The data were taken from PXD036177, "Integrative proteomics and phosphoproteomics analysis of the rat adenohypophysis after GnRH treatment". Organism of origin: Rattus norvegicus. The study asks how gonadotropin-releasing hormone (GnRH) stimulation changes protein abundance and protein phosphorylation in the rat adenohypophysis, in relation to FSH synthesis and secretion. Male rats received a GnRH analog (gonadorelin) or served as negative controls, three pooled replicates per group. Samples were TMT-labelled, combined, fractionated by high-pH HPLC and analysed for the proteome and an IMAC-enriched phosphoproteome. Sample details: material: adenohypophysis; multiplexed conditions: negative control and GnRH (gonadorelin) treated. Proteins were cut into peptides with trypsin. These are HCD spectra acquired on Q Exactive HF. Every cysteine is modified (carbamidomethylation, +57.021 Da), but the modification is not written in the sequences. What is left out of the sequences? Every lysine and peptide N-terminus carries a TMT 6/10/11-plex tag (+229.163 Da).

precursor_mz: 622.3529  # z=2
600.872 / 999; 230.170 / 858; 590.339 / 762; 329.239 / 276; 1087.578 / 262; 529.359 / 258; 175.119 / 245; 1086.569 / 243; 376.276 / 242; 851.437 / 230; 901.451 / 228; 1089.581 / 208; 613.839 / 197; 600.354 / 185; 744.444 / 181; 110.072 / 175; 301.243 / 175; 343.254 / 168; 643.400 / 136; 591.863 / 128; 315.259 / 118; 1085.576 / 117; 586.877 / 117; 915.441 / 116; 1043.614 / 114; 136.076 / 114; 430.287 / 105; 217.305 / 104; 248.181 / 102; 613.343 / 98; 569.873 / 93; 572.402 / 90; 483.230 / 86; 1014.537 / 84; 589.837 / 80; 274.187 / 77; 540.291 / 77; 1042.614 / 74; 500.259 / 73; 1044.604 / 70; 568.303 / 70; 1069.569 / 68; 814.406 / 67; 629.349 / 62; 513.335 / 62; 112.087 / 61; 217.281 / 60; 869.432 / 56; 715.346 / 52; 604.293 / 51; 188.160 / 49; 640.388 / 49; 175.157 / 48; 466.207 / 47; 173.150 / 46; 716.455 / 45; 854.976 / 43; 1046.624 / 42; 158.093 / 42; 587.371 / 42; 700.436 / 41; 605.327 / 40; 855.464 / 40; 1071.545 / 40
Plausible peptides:
- LSVNTPNNR (prob. 99%)
Mods: only the fixed ones
Elemental formula: C49[13C]4H91N16[15N]O17
Precursor error: +2.3 ppm
Matched intensity: 32%
Bond coverage: 6 of 8
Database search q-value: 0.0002
Protein match: Complement C3 (C3, P01026)
Stretches of unproven order: P6-N8
Identified fragments: [(112.087, "immonium R-NH3"), (158.093, "y1-NH3+"), (175.119, "y1+"), (230.170, "cleaved tag"), (315.259, "a1+"), (343.254, "b1+"), (430.287, "b2+"), (483.230, "y4-NH3+"), (500.259, "y4+"), (529.359, "b3+"), (613.343, "precursor-H2O++"), (613.839, "precursor-NH3++"), (643.400, "b4+"), (715.346, "y6+"), (716.455, "a5+"), (744.444, "b5+"), (901.451, "y8+")]